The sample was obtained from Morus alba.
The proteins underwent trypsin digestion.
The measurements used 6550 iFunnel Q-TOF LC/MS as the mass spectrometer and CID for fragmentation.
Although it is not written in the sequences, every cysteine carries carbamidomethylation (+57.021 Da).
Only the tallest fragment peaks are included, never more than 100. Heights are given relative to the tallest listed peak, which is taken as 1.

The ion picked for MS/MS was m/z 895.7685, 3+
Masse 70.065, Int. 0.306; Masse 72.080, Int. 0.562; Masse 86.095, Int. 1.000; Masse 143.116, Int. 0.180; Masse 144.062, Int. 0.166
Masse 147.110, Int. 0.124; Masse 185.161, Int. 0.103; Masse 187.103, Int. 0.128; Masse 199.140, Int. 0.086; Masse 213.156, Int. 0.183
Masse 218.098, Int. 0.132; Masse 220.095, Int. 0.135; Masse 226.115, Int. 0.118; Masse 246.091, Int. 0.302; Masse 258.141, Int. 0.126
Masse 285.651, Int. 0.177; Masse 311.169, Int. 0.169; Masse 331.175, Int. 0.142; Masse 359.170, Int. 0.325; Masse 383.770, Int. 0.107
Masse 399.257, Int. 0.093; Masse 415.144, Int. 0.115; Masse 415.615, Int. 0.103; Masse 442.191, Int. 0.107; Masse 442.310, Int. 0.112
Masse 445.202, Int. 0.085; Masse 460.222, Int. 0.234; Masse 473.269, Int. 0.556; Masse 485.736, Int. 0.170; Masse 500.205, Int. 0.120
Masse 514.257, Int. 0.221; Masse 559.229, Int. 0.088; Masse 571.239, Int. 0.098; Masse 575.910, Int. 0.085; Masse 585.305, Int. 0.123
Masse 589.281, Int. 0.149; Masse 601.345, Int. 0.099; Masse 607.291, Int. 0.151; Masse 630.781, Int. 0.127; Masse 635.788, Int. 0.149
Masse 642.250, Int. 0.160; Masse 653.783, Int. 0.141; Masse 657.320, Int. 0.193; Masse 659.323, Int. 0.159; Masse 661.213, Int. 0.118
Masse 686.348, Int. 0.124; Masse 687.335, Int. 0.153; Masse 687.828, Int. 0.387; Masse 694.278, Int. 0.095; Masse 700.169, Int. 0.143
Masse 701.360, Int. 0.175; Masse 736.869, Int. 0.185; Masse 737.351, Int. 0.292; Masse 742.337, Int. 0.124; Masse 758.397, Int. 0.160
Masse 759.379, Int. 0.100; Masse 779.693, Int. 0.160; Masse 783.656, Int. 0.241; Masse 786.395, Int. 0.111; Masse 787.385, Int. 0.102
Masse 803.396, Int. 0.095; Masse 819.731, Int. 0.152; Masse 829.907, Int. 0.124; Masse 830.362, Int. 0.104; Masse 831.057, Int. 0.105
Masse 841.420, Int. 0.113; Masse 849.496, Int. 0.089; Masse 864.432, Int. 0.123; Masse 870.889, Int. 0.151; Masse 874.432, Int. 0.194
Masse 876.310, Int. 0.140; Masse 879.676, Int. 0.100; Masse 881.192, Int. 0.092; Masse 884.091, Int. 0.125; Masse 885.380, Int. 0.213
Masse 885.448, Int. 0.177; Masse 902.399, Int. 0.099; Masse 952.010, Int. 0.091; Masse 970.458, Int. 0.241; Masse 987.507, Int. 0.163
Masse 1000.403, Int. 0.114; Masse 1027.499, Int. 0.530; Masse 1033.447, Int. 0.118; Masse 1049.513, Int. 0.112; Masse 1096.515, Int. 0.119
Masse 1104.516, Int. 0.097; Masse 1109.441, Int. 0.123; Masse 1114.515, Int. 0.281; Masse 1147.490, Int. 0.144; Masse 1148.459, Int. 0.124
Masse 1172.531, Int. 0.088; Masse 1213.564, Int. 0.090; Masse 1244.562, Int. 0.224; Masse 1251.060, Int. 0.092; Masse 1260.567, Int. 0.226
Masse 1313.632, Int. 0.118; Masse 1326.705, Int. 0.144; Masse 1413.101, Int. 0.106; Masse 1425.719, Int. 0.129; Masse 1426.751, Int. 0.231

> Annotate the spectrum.
- 473.269: y4
- 701.360: y6
- 758.397: y7
- 970.458: y9
- 485.736: y9²⁺
- 1027.499: y10
- 514.257: y10²⁺
- 1114.515: y11
- 607.291: y12²⁺
- 1425.719: y14
- 1049.513: y21²⁺
- 246.091: b2
- 359.170: b3
- 460.222: b4
- 659.323: b7
- 787.385: b8
- 1033.447: b10
- 1147.490: b12
- 1260.567: b13
- 1096.515: y11-H2O
- 218.098: a2
- 331.175: a3
- 759.379: a8
- 399.257: LVVS internal
- 70.065: immonium P
- 72.080: immonium V
- 86.095: immonium L/I

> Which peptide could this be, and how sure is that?
NMITGAAQMDGGILVVSGPDGPMPQTK
Conf.: probable

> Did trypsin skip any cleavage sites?
Zero missed sites.